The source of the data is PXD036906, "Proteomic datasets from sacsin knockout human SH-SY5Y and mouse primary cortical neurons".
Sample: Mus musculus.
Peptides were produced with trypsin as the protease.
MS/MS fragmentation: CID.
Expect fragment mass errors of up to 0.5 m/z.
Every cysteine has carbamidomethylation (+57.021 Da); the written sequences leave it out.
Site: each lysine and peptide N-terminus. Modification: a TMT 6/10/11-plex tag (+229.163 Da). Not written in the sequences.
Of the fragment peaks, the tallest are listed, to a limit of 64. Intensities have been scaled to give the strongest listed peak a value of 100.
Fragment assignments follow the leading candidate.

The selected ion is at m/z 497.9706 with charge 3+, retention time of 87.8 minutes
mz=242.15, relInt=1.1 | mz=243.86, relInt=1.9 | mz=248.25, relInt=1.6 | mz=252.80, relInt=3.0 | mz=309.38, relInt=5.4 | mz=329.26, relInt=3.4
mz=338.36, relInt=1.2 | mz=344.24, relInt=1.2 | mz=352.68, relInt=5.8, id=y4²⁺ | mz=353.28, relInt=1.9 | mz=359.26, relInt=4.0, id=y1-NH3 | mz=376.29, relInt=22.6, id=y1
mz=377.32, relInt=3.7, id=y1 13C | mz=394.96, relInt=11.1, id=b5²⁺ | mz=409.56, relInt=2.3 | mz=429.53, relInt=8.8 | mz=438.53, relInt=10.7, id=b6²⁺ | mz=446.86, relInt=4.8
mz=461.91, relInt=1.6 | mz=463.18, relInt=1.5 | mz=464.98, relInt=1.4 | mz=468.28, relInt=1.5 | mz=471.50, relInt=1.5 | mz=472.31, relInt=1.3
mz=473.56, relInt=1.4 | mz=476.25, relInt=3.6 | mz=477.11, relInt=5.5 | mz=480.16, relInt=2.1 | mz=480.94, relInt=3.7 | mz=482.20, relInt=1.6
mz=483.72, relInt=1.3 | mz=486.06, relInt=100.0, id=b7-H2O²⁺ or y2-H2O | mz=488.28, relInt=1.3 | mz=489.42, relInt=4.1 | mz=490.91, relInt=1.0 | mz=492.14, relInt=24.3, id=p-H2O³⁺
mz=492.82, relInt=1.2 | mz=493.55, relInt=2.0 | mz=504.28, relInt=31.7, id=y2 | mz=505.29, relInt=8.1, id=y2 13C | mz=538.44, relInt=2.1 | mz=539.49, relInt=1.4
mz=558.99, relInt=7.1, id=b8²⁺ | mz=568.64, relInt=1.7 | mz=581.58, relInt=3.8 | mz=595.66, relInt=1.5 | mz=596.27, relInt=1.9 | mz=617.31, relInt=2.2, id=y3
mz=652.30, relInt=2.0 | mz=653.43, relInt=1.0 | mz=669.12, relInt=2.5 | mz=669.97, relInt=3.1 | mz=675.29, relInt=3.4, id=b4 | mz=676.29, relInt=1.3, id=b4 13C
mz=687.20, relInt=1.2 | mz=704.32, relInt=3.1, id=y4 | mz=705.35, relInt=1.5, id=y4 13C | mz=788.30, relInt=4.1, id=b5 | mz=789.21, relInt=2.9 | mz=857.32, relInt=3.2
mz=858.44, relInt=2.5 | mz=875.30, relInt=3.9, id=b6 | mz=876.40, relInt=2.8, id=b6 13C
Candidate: TACILSLQK
Confidence: very strong
Elemental formula: C60[13C]8H120N14[15N]2O18S
Precursor error: +0.2 ppm
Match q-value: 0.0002
Species: Mus musculus
Precursor neutral mass: 1490.890 Da
Order taken from the database: T1-I4